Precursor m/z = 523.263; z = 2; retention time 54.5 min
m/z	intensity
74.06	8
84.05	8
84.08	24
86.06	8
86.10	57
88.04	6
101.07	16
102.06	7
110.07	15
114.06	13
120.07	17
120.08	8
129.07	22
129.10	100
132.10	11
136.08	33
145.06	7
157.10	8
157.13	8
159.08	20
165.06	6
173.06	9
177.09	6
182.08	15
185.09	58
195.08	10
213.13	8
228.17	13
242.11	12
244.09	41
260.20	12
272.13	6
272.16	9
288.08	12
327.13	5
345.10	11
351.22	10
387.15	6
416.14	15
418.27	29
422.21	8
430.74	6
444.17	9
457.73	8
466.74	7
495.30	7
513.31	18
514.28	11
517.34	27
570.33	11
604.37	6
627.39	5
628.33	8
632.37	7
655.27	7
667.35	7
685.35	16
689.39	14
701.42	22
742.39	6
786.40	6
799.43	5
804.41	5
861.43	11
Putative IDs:
1) (+42.01)-AAGDGDVKLGT - high
Modified residues: acetylation on the N-terminus
Formula: C43H72N12O18
Calculated mass: 1044.5088 Da
Share of listed intensity explained: 49%
Bonds covered: 9 of 10
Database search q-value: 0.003
Source protein: Membrane-associated progesterone receptor component 2 (PGRMC2, O15173)
Species: Homo sapiens
Ions assigned:
74.06	immonium T
84.08	immonium K-NH3
86.06	a1
86.10	immonium L/I
88.04	immonium D
102.06	y1-H2O
114.06	b1
120.07	y1
157.10	a2
159.08	y2-H2O
177.09	y2
185.09	b2
242.11	b3
244.09	AGD internal
272.13	GDV internal
272.16	y3-H2O
288.08	DGD internal
345.10	GDGD internal
387.15	DGDV internal
418.27	y4
422.21	y9-H2O²⁺
457.73	y10-H2O²⁺
466.74	y10²⁺
517.34	y5
632.37	y6
689.39	y7
786.40	y8-H2O
804.41	y8
861.43	y9

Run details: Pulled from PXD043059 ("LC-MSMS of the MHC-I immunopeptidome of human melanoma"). Organism(s): Homo sapiens. Sample details: extract: MHC class I immunoprecipitated peptides. The samples were not digested with a protease. Instrument = orbitrap.